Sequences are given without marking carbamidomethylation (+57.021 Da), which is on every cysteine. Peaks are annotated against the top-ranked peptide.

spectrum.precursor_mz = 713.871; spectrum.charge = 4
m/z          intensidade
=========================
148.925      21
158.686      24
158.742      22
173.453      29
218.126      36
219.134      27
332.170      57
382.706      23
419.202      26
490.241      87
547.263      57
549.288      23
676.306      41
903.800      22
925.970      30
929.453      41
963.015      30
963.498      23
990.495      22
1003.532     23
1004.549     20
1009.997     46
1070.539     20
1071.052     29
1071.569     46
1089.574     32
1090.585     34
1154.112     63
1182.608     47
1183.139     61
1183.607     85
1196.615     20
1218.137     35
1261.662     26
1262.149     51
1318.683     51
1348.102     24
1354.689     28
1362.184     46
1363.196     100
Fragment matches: 218.126 -> z2 +SK, 332.170 -> z3 +N, 419.202 -> z4 +S, 490.241 -> z5 +A, 547.263 -> z6 +G, 676.306 -> z7 +E, 929.453 -> z9 +RP, 925.970 -> z17^2+, 1196.615 -> z22^2+, 549.288 -> c5, 1003.532 -> c9, 963.015 -> c17^2+, 1089.574 -> c19^2+ +RP, 1154.112 -> c20^2+ +E, 1182.608 -> c21^2+ +G, 1218.137 -> c22^2+ +A, 1261.662 -> c23^2+ +S, 1318.683 -> c24^2+ +N, 1362.184 -> c25^2+ +S, 219.134 -> z2+H
Candidates:
#1 ELTTSLVNQWPSLSTLHRPEGASNSK	very likely, 90%
Formula: C123H198N36O42
Theoretical neutral mass: 2851.4464 Da
Protein match: RUN domain-containing protein 3A (Rundc3a, O08576)
Position in protein: 335-360
Stretches of unproven order: E1-T4, L6-Q9, W10-H17, R18-P19

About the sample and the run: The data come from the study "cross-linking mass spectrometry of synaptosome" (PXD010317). Species sampled: Mus musculus. Cross-linking mass spectrometry with the MS-cleavable cross-linker DSSO was used to map protein-protein interactions and complex architecture in synaptosome and microsome fractions from mouse hippocampus and cerebellum. Each preparation was fractionated by strong cation exchange and the later, higher-charged fractions were analysed by LC-MS. Peptides were generated by digestion with trypsin. The instrument was LTQ Orbitrap Elite, and the fragmentation method was ETD.